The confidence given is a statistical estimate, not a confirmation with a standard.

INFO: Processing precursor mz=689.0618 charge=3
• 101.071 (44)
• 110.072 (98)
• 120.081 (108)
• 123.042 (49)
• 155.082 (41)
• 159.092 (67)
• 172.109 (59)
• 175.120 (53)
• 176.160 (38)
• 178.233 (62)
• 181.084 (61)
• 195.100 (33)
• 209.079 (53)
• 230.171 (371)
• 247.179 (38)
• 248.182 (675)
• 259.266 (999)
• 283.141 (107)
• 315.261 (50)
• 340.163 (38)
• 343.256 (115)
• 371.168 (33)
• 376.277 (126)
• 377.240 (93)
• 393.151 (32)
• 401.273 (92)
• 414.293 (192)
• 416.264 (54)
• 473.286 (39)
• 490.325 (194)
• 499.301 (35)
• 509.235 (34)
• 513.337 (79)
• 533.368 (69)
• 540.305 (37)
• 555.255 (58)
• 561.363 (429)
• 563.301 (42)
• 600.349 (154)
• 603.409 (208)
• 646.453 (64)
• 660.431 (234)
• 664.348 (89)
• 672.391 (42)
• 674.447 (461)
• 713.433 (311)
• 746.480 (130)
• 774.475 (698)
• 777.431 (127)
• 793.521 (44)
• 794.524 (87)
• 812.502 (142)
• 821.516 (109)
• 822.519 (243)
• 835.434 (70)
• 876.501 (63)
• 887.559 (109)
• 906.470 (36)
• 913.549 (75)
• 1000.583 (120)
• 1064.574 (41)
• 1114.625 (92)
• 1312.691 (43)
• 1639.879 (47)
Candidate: [+229.1629]-FLLGNINSTVLTM[+15.9949]AGLR
Match probability: 99%
Formula: C89[13C]4H158N23[15N]O26S | Share of listed intensity explained: 41% | Species: Bacillus subtilis
Peak labels: 774.475 [b5], 230.171 [cleaved tag], 713.433 [y7-64], 660.431 [b4], 603.409 [b3], 490.325 [b2], 600.349 [y6-64], 812.502 [y8-64], 746.480 [a5], 777.431 [y7], 1000.583 [y10-64], 887.559 [b6], 120.081 [imm F], 377.240 [b1], 1114.625 [y11-64], 664.348 [y6], 913.549 [y9-64], 876.501 [y8], 416.264 [y4], 175.120 [y1], 563.301 [y5], 1064.574 [y10], 499.301 [y5-64]

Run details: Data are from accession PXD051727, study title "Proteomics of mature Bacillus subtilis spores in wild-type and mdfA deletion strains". The material is from Bacillus subtilis PY79. The sample: strain: PY79; material: mature spores; extract: high pH reversed-phase peptide fraction; fraction: 8. The digest was prepared with trypsin. Which instrument? Orbitrap Fusion.